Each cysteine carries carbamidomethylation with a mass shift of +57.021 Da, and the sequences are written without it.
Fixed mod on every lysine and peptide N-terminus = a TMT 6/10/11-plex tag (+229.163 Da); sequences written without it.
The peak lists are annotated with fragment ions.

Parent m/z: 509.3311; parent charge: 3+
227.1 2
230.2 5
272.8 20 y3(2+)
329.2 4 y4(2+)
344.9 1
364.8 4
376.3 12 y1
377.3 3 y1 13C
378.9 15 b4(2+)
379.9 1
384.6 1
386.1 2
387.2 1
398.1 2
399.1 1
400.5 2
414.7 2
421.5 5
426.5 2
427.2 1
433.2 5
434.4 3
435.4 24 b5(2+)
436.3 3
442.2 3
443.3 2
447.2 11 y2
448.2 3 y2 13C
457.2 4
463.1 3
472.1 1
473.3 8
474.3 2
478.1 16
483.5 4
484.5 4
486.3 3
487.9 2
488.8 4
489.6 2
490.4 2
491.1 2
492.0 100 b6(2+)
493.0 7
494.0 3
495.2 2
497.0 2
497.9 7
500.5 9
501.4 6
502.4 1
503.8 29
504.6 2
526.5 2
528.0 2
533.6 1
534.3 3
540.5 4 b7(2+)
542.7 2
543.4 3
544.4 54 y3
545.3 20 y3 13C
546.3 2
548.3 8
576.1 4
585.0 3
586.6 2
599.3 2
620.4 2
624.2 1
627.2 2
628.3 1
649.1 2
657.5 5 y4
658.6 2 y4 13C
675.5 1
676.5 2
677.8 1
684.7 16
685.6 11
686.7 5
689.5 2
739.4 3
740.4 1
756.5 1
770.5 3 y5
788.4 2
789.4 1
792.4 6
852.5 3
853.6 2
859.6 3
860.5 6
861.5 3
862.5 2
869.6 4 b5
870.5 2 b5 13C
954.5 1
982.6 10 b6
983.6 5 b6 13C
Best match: RLQELLPAK
Reliability: 0.99
Elemental formula: C64[13C]8H126N16[15N]2O17; Monoisotopic mass: 1524.9757 Da; Error: -2.8 ppm; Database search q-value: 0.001; Source protein: Vitamin K-dependent gamma-carboxylase (Ggcx, O88496); Position in protein: 326-334; Organism: Rattus norvegicus; Neutral mass: 1524.971 Da

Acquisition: Origin (species): Rattus norvegicus. Experimental condition: strain: Han Wistar (RjHan:WI); time: 12 weeks on diet; diet: CDAA and CSAA animals mixed in one TMT plex. Enzyme: trypsin. Which instrument and fragmentation? Orbitrap Fusion Lumos and CID. Low-resolution MS/MS; allow 0.5 m/z on fragment masses.